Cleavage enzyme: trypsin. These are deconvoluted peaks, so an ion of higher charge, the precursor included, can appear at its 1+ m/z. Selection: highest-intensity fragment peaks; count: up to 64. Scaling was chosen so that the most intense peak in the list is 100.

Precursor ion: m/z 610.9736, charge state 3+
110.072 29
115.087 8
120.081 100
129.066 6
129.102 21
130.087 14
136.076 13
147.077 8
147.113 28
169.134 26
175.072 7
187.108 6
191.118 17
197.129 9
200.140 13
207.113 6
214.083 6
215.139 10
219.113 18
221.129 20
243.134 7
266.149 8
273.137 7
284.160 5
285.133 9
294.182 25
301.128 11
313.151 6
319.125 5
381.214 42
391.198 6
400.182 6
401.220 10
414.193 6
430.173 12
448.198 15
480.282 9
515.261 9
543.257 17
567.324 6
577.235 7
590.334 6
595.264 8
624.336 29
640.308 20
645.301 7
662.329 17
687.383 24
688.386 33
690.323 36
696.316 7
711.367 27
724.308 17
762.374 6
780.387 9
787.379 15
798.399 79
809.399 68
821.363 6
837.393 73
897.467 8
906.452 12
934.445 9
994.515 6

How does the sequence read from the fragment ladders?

Given a precursor m/z of 610.9736 and a charge of 3+, the neutral mass equals 1829.899 Da.

From the C-terminus, the y series, with water plus one proton (19.018) as its origin:
y1 147.113: +128.095 = K
y2 294.182: +147.069 = F
y3 381.214: +87.032 = S
y4 480.282: +99.068 = V
y6 624.336: +144.054 = possibly G + S (order not shown)
y7 711.367: +87.031 = S
y8 798.399: +87.032 = S
y9 897.467: +99.068 = V
y10 994.515: +97.048 = P
End of the y ladder to MH+: 836.39 = a gap (residues unknown)

Stepping through the b ions from the N-terminus, beginning from a proton (1.007):
b2 243.134: +242.127 = possibly E + L/I, or K + N (order not shown)
b4 543.257: +300.123 = possibly H + Y, or N + W (order not shown)
b5 690.323: +147.066 = F
b6 837.393: +147.070 = F
b7 934.445: +97.052 = P

Reading, N- to C-terminus: (242.127 Da)(300.123 Da)FFPVSS(144.054 Da)VSFK (unresolved stretches are given as masses).

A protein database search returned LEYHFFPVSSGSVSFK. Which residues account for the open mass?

LE accounts for the 242.127 gap (calc. 242.127).
YH accounts for the 300.123 gap (calc. 300.122).
GS accounts for the 144.054 gap (calc. 144.053).
Peptide mass: 1829.899 Da (calculated).

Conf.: high, 99%
Assignments:
120.08 immonium F
798.40 y8
837.39 b6
809.40 a6
381.21 y3
690.32 b5
624.34 y6
110.07 immonium H
147.11 y1
711.37 y7
169.13 internal PV-CO
294.18 y2
129.10 y1-H2O
662.33 a5
543.26 b4
448.20 internal YHF
130.09 y1-NH3
136.08 immonium Y
430.17 internal EYH
906.45 a7
301.13 internal YH
215.14 a2
934.45 b7
780.39 y8-H2O
480.28 y4
285.13 internal HF
515.26 a4
197.13 internal PV
147.08 internal SS-CO
595.26 internal YHFF
897.47 y9
273.14 internal YH-CO
243.13 b2
175.07 internal SS
994.52 y10
187.11 internal VS
319.13 internal SSGS
284.16 y5++